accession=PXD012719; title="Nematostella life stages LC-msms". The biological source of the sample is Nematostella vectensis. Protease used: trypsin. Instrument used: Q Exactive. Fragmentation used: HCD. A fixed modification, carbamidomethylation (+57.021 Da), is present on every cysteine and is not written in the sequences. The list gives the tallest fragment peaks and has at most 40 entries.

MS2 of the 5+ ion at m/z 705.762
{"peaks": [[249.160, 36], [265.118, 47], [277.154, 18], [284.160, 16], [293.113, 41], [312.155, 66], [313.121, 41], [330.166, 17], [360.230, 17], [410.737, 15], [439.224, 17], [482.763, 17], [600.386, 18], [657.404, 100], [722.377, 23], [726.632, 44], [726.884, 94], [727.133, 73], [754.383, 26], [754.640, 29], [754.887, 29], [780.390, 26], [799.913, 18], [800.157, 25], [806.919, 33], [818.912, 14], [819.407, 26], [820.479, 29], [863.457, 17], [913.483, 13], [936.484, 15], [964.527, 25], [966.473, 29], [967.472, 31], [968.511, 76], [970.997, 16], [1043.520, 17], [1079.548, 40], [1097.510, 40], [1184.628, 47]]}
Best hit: DTIYEPTVLDRESQKLEESLVDGSYGSIRPK - strong, 90%
PTMs: none
Formula: C153H246N40O55
Matched intensity: 37%
Bonds covered: 9 of 30
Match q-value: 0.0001
Taxon: Nematostella vectensis
Residues the ladder does not order: D1-I3, Y4-E5, P6-L16, E18-V21, G23-S24, S27-K31
Fragment annotation:
- y_5+, 600.386
- y_6+ +G, 657.404
- y_7++ +Y, 410.737
- y_9+ +GS, 964.527
- y_9++, 482.763
- y_10+ +D, 1079.548
- y_14++, 754.383
- y_15++ +E, 818.912
- y_26+++, 968.511
- b_3+ +DTI, 330.166
- b_3-H2O+, 312.155
- b_16-NH3++, 936.484
- y_14++ M+1, 754.887
- y_15++ M+1, 819.407